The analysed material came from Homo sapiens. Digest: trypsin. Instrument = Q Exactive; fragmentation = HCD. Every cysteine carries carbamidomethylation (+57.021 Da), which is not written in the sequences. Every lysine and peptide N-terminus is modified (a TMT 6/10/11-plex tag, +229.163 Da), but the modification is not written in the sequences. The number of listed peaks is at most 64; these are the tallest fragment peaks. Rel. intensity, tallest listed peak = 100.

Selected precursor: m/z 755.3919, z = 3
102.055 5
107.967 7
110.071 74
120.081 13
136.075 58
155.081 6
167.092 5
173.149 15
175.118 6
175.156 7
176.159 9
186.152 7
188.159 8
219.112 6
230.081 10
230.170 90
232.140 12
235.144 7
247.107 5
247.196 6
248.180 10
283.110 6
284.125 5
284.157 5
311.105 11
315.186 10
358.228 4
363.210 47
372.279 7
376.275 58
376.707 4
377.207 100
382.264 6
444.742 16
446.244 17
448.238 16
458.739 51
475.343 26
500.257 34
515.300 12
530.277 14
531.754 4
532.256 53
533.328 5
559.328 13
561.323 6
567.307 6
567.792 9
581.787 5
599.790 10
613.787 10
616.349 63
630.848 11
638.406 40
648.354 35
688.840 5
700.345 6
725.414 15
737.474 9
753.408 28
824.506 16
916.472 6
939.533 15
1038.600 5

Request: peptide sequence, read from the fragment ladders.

For the precursor at m/z 755.3919 in charge state 3+, the neutral mass is 2263.154 Da.

The y ladder begins at 19.018 (water plus a proton) and is read from the C-terminus:
y1 376.275: +357.257 = K(+229.16)
y2 475.343: +99.068 = V
y3 638.406: +163.063 = Y
y4 737.474: +99.068 = V
y5 824.506: +87.032 = S
y6 939.533: +115.027 = D
y7 1038.600: +99.067 = V
From the last y ion to the intact peptide (MH+): 1225.56 = residues not identified by this step

The b ions, taken from the N-terminus, build up from a proton (1.007):
b2 446.244: +445.237 = a gap that fits D + T, or E + S, after taking off the terminal +229.16 (order open)
b3 559.328: +113.084 = L/I
b4 616.349: +57.021 = G
b5 753.408: +137.059 = H
b6 916.472: +163.064 = Y

Between the cleavages of b 916.472 and y 1038.600, by the precursor mass: 310.10 = a gap that fits M(+15.99) + Y (order open)

The steps fix [445.237 Da]LGHY[310.10 Da]VDSVYVK, where a mass stands for residues that they leave open. L stands for leucine or isoleucine, which have the same mass.

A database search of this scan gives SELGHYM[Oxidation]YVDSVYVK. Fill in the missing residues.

[TMT6plex]-SE accounts for the 445.237 gap (calc. 445.238).
M[Oxidation]Y accounts for the 310.10 gap (calc. 310.099).
Its calculated mass is 2263.160 Da, and the precursor gives 2263.154.

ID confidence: secure
Marked peaks: 102.055 (imm E), 110.071 (imm H), 136.075 (imm Y), 230.170 (tag ion), 283.110 (YM[Oxidation]-CO internal), 311.105 (YM[Oxidation] internal), 376.275 (y(1)), 377.207 (b(5)(2+)), 446.244 (b(2)), 458.739 (b(6)(2+)), 475.343 (y(2)), 532.256 (b(7)(2+)), 559.328 (b(3)), 613.787 (b(8)(2+)), 616.349 (b(4)), 638.406 (y(3)), 725.414 (a(5)), 737.474 (y(4)), 753.408 (b(5)), 824.506 (y(5)), 916.472 (b(6)), 939.533 (y(6)), 1038.600 (y(7))